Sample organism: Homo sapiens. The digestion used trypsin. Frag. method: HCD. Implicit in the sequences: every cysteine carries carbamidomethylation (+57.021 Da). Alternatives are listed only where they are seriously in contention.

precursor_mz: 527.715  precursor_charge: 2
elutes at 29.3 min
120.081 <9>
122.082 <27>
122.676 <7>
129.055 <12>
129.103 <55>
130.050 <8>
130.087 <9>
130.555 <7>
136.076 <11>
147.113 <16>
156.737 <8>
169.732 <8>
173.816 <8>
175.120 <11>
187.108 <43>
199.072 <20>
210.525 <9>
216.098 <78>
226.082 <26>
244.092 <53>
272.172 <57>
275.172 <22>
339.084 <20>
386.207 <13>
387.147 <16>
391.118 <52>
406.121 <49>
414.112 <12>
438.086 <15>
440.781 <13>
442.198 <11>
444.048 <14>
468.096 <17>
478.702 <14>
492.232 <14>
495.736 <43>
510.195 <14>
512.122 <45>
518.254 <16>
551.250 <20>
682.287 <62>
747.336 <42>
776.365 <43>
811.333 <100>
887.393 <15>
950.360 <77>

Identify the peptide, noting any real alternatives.
NEEMM(+15.99)EQK
Conf.: 98%
Alternative assignments: none

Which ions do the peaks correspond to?
y1+ 147.113 | y2+ 275.172 | y4+ 551.250 | y5+ 682.287 | y6+ 811.333 | b2+ 244.092 | y1-H2O+ 129.103 | y1-NH3+ 130.087 | y3-H2O+ 386.207 | y6-CH4SO+ 747.336 | b2-H2O+ 226.082 | a2+ 216.098

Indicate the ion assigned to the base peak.
m/z 811.333 is labelled y6+, which refers to the last 6 residues (EMMEQK), charge 1+.

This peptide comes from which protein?
Guanylate-binding protein 2 (GBP2, P32456), residues 511 to 518.